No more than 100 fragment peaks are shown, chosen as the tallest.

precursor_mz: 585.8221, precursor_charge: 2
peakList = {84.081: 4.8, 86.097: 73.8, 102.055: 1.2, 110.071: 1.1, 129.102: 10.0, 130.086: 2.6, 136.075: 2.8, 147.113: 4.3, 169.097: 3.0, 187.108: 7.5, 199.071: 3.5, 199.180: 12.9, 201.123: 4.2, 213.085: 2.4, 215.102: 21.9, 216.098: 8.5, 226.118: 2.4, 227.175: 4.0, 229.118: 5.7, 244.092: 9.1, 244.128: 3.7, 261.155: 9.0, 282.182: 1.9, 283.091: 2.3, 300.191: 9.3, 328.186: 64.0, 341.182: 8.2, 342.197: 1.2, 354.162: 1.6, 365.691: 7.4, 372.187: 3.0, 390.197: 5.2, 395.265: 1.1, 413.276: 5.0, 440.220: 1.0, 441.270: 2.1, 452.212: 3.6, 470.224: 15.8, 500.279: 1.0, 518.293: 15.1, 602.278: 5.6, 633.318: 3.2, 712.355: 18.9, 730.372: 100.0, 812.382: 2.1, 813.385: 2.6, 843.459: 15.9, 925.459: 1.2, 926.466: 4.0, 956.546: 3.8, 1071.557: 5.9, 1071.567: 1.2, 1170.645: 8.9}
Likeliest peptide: VDIIPDKENK - 99%
Modifications: none; Calculated mass: 1169.6292 Da; Matched intensity: 89%; Order taken from the database: none
Labelled peaks: [(84.081, "immonium K-NH3"), (86.097, "immonium L/I"), (102.055, "immonium E"), (129.102, "y1-H2O"), (130.086, "y1-NH3"), (147.113, "y1"), (187.108, "a2"), (199.180, "internal II-CO"), (201.123, "internal DI-CO"), (213.085, "internal PD"), (215.102, "b2"), (216.098, "internal EN-CO"), (227.175, "internal II"), (229.118, "internal DI"), (244.092, "internal EN"), (244.128, "y2-NH3"), (261.155, "y2"), (300.191, "a3"), (328.186, "b3"), (341.182, "internal PDK"), (365.691, "y6²⁺"), (372.187, "y3-H2O"), (390.197, "y3"), (413.276, "a4"), (441.270, "b4"), (470.224, "internal PDKE"), (500.279, "y4-H2O"), (518.293, "y4"), (633.318, "y5"), (712.355, "y6-H2O"), (730.372, "y6"), (843.459, "y7"), (956.546, "y8"), (1071.567, "y9")]

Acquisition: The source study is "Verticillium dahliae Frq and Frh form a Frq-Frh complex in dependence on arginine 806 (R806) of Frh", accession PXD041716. Origin (species): Verticillium dahliae JR2. Mycelia grown 2 days in simulated xylem medium in light; GFP-trap pull-down; chloroform-methanol extraction; trypsin digestion with RapiGest; StageTip cleanup; LC-MS/MS on Q Exactive HF (HCD); MaxQuant/Perseus label-free analysis. Conditions of this sample: strain: JR2; material: mycelium; medium: simulated xylem medium; time: 2 days; extract: GFP pull-down eluate. Cleavage enzyme: trypsin. Data were collected on Q Exactive HF. Fragment peaks have been charge-reduced to 1+ wherever their charge could be determined.